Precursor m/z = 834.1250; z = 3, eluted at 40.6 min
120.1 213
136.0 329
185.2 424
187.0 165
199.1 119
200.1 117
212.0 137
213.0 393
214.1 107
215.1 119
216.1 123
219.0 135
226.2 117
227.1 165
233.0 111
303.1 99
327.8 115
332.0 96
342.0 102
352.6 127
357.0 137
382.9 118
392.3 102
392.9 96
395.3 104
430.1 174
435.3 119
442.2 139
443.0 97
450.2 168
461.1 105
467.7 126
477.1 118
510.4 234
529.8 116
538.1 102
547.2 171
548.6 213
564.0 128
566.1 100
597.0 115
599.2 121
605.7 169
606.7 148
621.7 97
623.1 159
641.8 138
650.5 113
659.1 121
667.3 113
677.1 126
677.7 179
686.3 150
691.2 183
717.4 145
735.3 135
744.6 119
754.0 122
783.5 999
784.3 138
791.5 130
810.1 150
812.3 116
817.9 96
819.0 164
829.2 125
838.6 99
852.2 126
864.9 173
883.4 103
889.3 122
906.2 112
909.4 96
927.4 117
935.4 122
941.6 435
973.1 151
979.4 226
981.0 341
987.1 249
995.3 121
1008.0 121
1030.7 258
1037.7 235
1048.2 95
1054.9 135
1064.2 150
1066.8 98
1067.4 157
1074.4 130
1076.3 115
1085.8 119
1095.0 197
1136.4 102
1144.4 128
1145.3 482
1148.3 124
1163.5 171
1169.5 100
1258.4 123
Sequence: VIVESLMYPVSLDILHQIFQR (almost certain, 99%)
Mods: none
Precursor mass error: -1.1 ppm
Bond coverage: 14 of 20
From protein: Hephaestus, isoform Y (heph, A0A0B4K6W9)
Protein's organism: Drosophila melanogaster
Stretches of unproven order: V1-I2, L6-M7, P9-V10, D13-I14, L15-H16, Q17-I18
Peaks accounted for: {"120.1": "immonium F", "136.0": "immonium Y", "185.2": "a2", "213.0": "b2", "303.1": "y2", "450.2": "y3", "566.1": "b10^2", "641.8": "y10^2", "691.2": "y5", "783.5": "y13^2", "864.9": "y14^2", "935.4": "b8", "941.6": "y7", "987.1": "y16^2", "1030.7": "y17^2", "1095.0": "y18^2", "1144.4": "y19^2", "1163.5": "b20^2", "1169.5": "y9"}

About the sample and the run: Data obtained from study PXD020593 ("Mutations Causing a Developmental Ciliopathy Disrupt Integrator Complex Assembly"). Species listed for the study: Drosophila melanogaster and Homo sapiens. Conditions of this sample: strain: S2. Enzymatic digestion was performed using trypsin. Instrument for these spectra: Orbitrap Fusion. Fragments were measured at unit resolution, so match them within 0.5 m/z.